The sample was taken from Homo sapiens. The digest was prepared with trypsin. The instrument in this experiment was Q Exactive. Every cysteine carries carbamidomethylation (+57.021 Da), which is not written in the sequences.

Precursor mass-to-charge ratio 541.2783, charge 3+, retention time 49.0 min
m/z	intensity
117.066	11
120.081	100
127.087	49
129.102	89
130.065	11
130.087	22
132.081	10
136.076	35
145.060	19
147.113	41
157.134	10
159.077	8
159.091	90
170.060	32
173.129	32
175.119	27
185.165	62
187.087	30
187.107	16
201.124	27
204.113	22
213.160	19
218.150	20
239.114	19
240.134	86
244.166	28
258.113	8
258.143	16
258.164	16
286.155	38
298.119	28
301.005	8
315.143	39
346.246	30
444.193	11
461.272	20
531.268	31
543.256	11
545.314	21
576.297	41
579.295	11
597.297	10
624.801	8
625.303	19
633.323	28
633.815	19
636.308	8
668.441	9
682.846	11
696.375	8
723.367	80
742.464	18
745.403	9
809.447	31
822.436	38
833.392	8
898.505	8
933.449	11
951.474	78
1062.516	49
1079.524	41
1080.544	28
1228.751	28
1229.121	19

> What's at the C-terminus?
The residue is lysine (K).

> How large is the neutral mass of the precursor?
Evaluating 3 × (m/z − 1.00728) gives 1620.813 Da.

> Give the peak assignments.
147.113 y1+ +K, 218.150 y2+ +A, 346.246 y3+ +K, 461.272 y4+ +D, 576.297 y5+ +D, 723.367 y6+ +F, 822.436 y7+ +V, 951.474 y8+ +E, 1079.524 y9+ +Q, 682.846 y11++ +VW, 145.060 b2+ +GS, 258.143 b3+ +I, 129.102 y1-H2O+, 130.087 y1-NH3+, 201.124 y2-NH3+, 1062.516 y9-NH3+, 531.268 y9-H2O++, 624.801 y10-NH3++, 240.134 b3-H2O+, 117.066 a2+, 185.165 int. IV-CO, 213.160 int. IV, 286.155 int. VW, 315.143 int. WQ, 543.256 int. VWQE, 120.081 immonium F, 159.091 immonium W

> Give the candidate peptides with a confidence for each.
GSIVWQEVFDDKAK
Posterior probability: 99%